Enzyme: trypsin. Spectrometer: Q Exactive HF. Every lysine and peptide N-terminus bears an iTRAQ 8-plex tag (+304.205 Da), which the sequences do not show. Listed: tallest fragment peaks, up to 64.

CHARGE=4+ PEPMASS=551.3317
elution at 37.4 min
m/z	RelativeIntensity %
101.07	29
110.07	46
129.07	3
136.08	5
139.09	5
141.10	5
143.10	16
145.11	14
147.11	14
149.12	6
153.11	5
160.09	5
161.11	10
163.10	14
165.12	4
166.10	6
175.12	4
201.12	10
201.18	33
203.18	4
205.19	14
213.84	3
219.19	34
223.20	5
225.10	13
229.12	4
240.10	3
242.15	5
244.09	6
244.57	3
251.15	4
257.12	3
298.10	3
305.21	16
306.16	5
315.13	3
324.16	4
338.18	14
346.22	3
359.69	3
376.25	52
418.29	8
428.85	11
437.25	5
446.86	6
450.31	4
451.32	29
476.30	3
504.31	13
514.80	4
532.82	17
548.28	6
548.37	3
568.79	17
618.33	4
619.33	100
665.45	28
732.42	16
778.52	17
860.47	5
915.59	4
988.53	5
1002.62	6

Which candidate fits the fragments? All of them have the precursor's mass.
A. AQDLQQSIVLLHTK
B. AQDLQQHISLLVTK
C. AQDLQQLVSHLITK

C. Count of matched b and y ions: 8 for A, 7 for B and 11 for C.

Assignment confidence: 0.99
Identified fragments:
| m/z | ion |
|---|---|
| 101.07 | Q immonium |
| 110.07 | H immonium |
| 201.12 | internal DL-CO |
| 225.10 | internal SH |
| 229.12 | internal DL |
| 242.15 | internal LQ |
| 244.09 | internal QD |
| 251.15 | internal HL |
| 257.12 | internal QQ |
| 305.21 | intact tag |
| 324.16 | internal VSH |
| 338.18 | internal SHL |
| 376.25 | b1 |
| 437.25 | internal LVSH |
| 451.32 | y1 |
| 476.30 | a2 |
| 504.31 | b2 |
| 619.33 | b3 |
| 665.45 | y3 |
| 732.42 | b4 |
| 778.52 | y4 |
| 860.47 | b5 |
| 915.59 | y5 |
| 988.53 | b6 |
| 1002.62 | y6 |